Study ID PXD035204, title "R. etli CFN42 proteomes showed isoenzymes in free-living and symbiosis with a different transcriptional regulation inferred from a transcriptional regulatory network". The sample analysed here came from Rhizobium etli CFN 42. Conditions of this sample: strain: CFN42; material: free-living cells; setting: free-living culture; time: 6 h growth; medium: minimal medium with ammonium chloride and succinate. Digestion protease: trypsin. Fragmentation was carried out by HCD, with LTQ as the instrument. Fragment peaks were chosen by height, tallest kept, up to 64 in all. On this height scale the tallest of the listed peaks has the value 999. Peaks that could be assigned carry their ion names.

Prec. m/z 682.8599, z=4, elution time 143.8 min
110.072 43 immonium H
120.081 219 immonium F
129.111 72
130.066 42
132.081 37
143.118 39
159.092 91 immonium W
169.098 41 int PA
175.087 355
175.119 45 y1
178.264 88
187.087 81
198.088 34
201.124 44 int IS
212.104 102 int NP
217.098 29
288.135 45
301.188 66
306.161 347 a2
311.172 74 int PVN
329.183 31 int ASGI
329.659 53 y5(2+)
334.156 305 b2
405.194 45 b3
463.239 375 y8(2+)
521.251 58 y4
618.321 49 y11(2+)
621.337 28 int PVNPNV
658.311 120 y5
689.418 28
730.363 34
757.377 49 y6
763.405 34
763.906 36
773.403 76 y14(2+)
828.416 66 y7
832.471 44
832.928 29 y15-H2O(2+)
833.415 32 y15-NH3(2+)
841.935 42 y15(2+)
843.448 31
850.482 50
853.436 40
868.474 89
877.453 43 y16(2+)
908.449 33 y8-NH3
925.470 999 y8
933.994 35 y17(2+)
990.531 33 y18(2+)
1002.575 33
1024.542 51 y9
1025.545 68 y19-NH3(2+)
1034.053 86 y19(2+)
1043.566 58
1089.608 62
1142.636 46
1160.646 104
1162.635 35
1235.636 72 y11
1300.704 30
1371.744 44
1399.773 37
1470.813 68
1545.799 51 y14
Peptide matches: {"FWASGISLIAHPVNPNVPAVHMNTR": "very high"}
Mass error: +1.4 ppm | Matched intensity: 68% | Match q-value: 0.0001 | From protein: Oxygen-dependent coproporphyrinogen-III oxidase (hemF, Q2K5S3) | Protein positions: 111-135 | Precursor neutral mass: 2727.410 Da